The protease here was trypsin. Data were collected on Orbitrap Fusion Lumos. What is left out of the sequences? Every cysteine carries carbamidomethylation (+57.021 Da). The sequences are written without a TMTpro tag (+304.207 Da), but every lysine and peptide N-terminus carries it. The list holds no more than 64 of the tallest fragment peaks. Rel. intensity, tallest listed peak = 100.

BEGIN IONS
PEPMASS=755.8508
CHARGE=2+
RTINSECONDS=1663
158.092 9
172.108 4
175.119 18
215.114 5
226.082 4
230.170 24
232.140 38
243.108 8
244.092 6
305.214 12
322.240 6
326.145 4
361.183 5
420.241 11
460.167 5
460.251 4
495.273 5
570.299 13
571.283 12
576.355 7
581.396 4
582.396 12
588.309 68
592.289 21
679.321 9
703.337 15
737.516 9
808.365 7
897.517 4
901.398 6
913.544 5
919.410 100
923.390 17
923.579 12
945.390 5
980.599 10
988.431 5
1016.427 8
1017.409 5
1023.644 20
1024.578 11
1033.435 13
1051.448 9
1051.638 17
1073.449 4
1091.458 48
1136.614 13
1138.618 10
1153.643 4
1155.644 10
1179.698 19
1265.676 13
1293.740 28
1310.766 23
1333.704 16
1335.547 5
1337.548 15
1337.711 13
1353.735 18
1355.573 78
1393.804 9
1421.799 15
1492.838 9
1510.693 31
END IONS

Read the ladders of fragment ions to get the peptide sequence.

Precursor: m/z 755.8508; charge: 2+; neutral mass: 1509.687 Da.

y ions, from the C-terminus, starting at water plus a proton (19.018):
y1 175.119: +156.101 = R
y2 232.140: +57.021 = G
y3 361.183: +129.043 = E
y4 460.251: +99.068 = V
y5 588.309: +128.058 = Q
y6 703.337: +115.028 = D
y8 919.410: +216.073 = possibly D + T, or E + S (order not shown)
y10 1091.458: +172.048 = possibly D + G (order not shown)
Between the last y ion and the whole peptide (MH+): 419.24 = D with the terminal +304.21

Starting from a proton (1.007), the b series reads from the N-terminus:
b1 420.241: +419.234 = D with the terminal +304.21
b3 592.289: +172.048 = possibly D + G (order not shown)
b4 679.321: +87.032 = S
b5 808.365: +129.044 = E
b6 923.390: +115.025 = D
b7 1051.448: +128.058 = Q

Together the steps give D[172.048 Da]SEDQVEGR, with each open stretch written as its mass.

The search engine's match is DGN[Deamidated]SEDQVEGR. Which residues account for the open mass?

GN[Deamidated] weighs 172.048, for the gap of 172.048.
Total: 1509.687 Da calculated, 1509.687 Da from the precursor.

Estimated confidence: confident, 99%
Labelled peaks: 158.092 = y_1-17, 175.119 = y_1, 215.114 = y_2-17, 232.140 = y_2, 244.092 = int(DQ), 305.214 = tag ion, 361.183 = y_3, 420.241 = b_1, 460.167 = int(SEDQ), 460.251 = y_4, 570.299 = y_5-18, 571.283 = y_5-17, 588.309 = y_5, 592.289 = b_3, 679.321 = b_4, 703.337 = y_6, 808.365 = b_5, 901.398 = y_8-18, 919.410 = y_8, 923.390 = b_6, 1016.427 = y_9-18, 1017.409 = y_9-17, 1033.435 = b_7-18, 1051.448 = b_7, 1073.449 = y_10-18, 1091.458 = y_10, 1510.693 = p